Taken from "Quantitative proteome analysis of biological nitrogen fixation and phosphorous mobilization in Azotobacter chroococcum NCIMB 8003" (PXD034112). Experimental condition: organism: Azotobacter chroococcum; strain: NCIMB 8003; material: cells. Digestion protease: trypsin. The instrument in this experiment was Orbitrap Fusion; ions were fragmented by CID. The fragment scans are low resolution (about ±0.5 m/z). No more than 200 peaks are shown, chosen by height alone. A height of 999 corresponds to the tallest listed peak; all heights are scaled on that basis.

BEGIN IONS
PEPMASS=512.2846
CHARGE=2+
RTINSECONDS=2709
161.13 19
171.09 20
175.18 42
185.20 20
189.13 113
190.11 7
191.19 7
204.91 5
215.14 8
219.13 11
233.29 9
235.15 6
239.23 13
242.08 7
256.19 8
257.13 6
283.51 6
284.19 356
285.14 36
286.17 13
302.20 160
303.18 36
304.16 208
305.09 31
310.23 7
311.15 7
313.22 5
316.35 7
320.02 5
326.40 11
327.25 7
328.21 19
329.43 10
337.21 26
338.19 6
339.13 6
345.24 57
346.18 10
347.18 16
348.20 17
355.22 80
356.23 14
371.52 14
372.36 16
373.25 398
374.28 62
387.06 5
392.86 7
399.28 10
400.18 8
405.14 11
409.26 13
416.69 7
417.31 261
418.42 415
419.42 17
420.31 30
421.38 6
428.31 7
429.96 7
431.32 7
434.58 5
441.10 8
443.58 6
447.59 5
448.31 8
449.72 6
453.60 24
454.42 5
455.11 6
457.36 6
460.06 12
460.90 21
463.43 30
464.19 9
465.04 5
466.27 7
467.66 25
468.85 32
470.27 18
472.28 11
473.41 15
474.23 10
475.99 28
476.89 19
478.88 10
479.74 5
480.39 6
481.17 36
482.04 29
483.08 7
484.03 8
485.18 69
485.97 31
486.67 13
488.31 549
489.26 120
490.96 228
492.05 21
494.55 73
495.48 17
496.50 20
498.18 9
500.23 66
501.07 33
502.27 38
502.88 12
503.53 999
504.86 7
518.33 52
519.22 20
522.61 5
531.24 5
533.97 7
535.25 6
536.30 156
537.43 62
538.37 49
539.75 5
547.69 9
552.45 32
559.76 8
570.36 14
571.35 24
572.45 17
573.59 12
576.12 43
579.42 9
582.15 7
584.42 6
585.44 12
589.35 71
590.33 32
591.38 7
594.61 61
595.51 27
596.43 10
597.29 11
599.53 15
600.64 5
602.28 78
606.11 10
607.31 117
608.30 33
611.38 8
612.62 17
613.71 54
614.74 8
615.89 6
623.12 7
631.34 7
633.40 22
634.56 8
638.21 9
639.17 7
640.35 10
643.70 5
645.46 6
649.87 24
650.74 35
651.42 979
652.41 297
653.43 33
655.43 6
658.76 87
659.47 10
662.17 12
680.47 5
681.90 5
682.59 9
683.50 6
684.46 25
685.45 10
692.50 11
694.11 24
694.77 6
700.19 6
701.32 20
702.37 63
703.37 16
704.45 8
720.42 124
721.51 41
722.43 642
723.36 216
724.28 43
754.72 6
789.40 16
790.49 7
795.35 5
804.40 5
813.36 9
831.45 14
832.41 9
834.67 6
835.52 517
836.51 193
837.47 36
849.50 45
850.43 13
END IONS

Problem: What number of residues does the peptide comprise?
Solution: It has 9 residues.

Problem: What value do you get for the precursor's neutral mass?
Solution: Take the m/z, subtract 1.00728, multiply what remains by 2, and you get 1022.555 Da.

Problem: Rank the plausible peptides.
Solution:
1) STLAYALER: confident, 99%

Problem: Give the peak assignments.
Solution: 171.09 is b2-18; 175.18 is y1; 189.13 is b2; 284.19 is b3-18; 302.20 is b3; 304.16 is y2; 345.24 is a4; 355.22 is b4-18; 356.23 is b4-18 13C; 373.25 is b4; 374.28 is b4 13C; 417.31 is y3; 418.42 is y7(2+); 488.31 is y4; 489.26 is y4 13C; 503.53 is p-18(2+); 518.33 is b5-18; 519.22 is b5-18 13C; 536.30 is b5; 537.43 is b5 13C; 589.35 is b6-18; 590.33 is b6-18 13C; 607.31 is b6; 608.30 is b6 13C; 633.40 is y5-18; 634.56 is y5-18 13C; 651.42 is y5; 652.41 is y5 13C; 702.37 is b7-18; 703.37 is b7-18 13C; 720.42 is b7; 721.51 is b7 13C; 722.43 is y6; 723.36 is y6 13C; 835.52 is y7; 836.51 is y7 13C; 849.50 is b8; 850.43 is b8 13C